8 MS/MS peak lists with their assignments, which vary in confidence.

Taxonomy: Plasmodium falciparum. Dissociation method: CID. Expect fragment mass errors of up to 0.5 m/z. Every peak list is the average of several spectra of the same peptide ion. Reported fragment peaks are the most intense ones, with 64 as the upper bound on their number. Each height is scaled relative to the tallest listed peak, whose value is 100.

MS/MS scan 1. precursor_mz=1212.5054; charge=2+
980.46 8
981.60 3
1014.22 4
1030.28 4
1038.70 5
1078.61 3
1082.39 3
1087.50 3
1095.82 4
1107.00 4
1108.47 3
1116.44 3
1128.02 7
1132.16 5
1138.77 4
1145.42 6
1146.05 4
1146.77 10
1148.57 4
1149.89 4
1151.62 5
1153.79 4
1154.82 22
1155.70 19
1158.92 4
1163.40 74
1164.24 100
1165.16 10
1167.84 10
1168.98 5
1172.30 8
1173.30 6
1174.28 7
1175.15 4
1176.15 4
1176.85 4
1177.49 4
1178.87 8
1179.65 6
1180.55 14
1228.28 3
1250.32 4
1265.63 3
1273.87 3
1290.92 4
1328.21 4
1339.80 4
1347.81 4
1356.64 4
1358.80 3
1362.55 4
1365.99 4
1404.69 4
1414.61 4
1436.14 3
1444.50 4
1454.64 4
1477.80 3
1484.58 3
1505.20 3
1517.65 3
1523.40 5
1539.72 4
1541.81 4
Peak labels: y8 = 980.46, y8 M+1 = 981.60, prec-H3PO4²⁺ = 1163.40, y11 = 1356.64, b11 = 1444.50, y13-H3PO4 = 1539.72
Leading candidate: YSFNKFNS[Phospho]FNDMC[Carbamidomethyl]INDISK [fairly confident, 95%]
PTMs: phosphorylation on S8 and carbamidomethylation on C13 | Elemental formula: C103H151N26O36PS2

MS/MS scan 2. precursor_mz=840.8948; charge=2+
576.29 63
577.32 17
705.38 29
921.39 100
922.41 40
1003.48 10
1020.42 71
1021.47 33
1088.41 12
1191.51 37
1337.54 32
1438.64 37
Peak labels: y5 = 576.29, y5 M+1 = 577.32, y6 = 705.38, y8 = 921.39, y8 M+1 = 922.41, y9-NH3 = 1003.48, y9 = 1020.42, y9 M+1 = 1021.47, b10-NH3 = 1088.41, y12 = 1337.54, y13 = 1438.64
Leading candidate: NQTFGLVESESNNNK [fairly confident, 90%]
PTMs: none | Elemental formula: C69H109N21O28

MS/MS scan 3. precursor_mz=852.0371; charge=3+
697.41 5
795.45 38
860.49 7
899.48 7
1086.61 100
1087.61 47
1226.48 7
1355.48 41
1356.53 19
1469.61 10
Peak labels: y7 = 860.49, y9 = 1086.61, y9 M+1 = 1087.61, b10 = 1226.48, b11 = 1355.48, b11 M+1 = 1356.53
Leading candidate: VQEEDES[Phospho]VTEELPEEDIINEK [tentative, 40%] / VQEEDESVT[Phospho]EELPEEDIINEK [doubtful, 20%]
Positional isomers that this scan does not fully resolve.

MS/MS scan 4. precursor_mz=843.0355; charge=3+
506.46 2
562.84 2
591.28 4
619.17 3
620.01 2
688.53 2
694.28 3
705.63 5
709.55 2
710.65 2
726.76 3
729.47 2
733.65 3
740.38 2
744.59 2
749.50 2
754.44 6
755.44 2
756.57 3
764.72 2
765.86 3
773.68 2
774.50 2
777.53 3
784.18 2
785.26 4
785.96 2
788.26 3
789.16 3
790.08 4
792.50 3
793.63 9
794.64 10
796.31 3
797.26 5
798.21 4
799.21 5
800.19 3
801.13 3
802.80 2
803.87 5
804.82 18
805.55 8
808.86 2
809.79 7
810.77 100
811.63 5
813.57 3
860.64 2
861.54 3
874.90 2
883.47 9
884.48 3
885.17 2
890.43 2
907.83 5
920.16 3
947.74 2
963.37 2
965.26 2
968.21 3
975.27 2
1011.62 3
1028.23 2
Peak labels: y5 = 591.28, y6 = 754.44, y6 M+1 = 755.44, prec-H3PO4³⁺ = 810.77, y7 = 883.47, y7 M+1 = 884.48, b16-H3PO4²⁺ = 920.16, y8 = 1011.62
Leading candidate: YGENNMKNS[Phospho]GDLLKEYSTNNR [fairly confident, 95%]
PTMs: phosphorylation on S9 | Elemental formula: C101H160N31O41PS

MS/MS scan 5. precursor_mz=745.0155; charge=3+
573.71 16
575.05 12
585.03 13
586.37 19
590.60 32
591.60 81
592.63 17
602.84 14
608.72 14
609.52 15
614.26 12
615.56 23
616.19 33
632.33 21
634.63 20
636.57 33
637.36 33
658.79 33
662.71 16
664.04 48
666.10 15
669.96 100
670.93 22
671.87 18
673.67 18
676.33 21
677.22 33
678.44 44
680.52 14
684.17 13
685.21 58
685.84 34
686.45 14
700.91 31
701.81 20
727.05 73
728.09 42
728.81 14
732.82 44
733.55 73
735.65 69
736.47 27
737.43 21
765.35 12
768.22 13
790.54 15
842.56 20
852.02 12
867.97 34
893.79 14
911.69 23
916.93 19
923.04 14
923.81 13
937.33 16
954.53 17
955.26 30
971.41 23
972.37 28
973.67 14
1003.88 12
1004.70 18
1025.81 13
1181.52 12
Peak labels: y5 = 586.37, y10²⁺ = 591.60, y17³⁺ = 669.96, y7 = 842.56, y15²⁺ = 916.93, y8 = 971.41, y17²⁺ = 1003.88, y10 = 1181.52
Leading candidate: LLSSHS[Phospho]LSM[Oxidation]PLEQQHQSSK [tentative, 40%] / LLSSHSLS[Phospho]M[Oxidation]PLEQQHQSSK [doubtful, 30%] / LLSS[Phospho]HSLSM[Oxidation]PLEQQHQSSK [doubtful, 10%] / LLS[Phospho]SHSLSM[Oxidation]PLEQQHQSSK [doubtful, 5%]
Positional isomers that this scan does not fully resolve.

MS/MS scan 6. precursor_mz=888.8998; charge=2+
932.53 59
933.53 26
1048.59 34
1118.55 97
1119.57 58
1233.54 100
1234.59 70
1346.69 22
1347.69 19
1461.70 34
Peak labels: y8 = 932.53, y8 M+1 = 933.53, y10 = 1118.55, y10 M+1 = 1119.57, y11 = 1233.54, y11 M+1 = 1234.59, y12 = 1346.69, y12 M+1 = 1347.69, y13 = 1461.70
Leading candidate: WEDIDADDDLEANKK [fairly confident, 90%]
PTMs: none | Elemental formula: C75H113N19O31

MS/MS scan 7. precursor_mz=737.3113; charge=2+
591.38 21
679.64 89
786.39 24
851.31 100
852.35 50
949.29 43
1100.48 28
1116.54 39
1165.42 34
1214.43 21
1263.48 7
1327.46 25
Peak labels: b5-H3PO4 = 591.38, b7-H3PO4 = 851.31, b7-H3PO4 M+1 = 852.35, b7 = 949.29, b10 = 1327.46
Leading candidate: M[Oxidation]LNS[Phospho]M[Oxidation]IFTNYK [tentative, 50%] / M[Oxidation]LNSM[Oxidation]IFT[Phospho]NYK [doubtful, 30%] / M[Oxidation]LNSM[Oxidation]IFTNY[Phospho]K [doubtful, 5%]
Positional isomers that this scan does not fully resolve.

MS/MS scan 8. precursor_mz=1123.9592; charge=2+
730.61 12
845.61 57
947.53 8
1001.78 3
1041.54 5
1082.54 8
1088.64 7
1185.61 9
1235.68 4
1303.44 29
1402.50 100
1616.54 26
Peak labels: y6 = 730.61, y7 = 845.61, b8-H3PO4 = 947.53, y10-NH3 = 1185.61, b10 = 1303.44, b11 = 1402.50, b13 = 1616.54
Leading candidate: [Acetyl]-ADEEFS[Phospho]DEEEVDVEEILK [fairly confident, 90%]
PTMs: acetylation on the N-terminus and phosphorylation on S6 | Elemental formula: C92H140N19O44P